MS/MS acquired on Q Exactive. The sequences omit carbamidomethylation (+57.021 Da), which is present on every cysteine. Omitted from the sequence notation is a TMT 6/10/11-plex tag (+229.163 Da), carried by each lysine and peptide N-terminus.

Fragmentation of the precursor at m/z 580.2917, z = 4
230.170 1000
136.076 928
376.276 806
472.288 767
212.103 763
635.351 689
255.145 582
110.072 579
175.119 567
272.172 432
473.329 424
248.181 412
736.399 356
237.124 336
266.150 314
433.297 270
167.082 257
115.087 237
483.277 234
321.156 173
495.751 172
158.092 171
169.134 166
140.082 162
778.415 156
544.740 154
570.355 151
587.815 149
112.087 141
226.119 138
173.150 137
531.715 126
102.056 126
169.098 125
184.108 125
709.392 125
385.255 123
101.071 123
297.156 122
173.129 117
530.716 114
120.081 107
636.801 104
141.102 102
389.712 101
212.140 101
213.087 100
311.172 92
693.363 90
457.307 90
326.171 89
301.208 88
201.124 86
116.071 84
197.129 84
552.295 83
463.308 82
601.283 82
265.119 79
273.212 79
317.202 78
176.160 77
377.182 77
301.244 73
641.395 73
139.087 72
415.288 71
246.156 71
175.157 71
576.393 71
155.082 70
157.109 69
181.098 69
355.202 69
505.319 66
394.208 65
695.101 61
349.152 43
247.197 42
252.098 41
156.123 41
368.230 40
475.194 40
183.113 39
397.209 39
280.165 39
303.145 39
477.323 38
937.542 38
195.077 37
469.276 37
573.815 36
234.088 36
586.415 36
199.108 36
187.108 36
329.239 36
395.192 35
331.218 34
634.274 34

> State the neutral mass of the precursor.
Using (m/z − 1.00728) × 4, the mass is 2317.138 Da.

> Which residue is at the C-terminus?
That is arginine (R).

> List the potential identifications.
ARHDS[Phospho]PDLAPNVTYSLPR (prob. 0.99)

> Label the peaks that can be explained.
H immonium at 110.072, R-NH3 immonium at 112.087, Y immonium at 136.076, AP-CO internal at 141.102, y1-H2O at 157.109, y1-NH3 at 158.092, AP internal at 169.098, VT-CO internal at 173.129, y1 at 175.119, VT-H2O internal at 183.113, PN-CO internal at 184.108, VT internal at 201.124, PN internal at 212.103, PD internal at 213.087, whole tag at 230.170, TY-CO internal at 237.124, y2-NH3 at 255.145, TY internal at 265.119, y2 at 272.172, a1 at 273.212, b1 at 301.208, PNV internal at 311.172, PDL internal at 326.171, b4²⁺ at 355.202, y3-NH3 at 368.230, y3 at 385.255, b5-H3PO4²⁺ at 389.712, PDLA internal at 397.209, b2 at 457.307, y4 at 472.288, b7-H3PO4²⁺ at 495.751, b7²⁺ at 544.740, b8-H3PO4²⁺ at 552.295, b9-H3PO4²⁺ at 587.815, b8²⁺ at 601.283, y5 at 635.351, b9²⁺ at 636.801, b11-H3PO4²⁺ at 693.363, b4 at 709.392, y6 at 736.399, b5-H3PO4 at 778.415

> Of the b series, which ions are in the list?
b1, b2, b4, b7, b8 and b9.

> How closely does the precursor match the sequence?
The theoretical m/z is 580.2928, which gives an error of -1.8 ppm.

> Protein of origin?
BUD13 homolog (BUD13, Q9BRD0), residues 267 to 284.

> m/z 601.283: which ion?
The ion observed at m/z 601.283 is b8²⁺. It represents the first 8 residues (ARHDSPDL), charge 2+.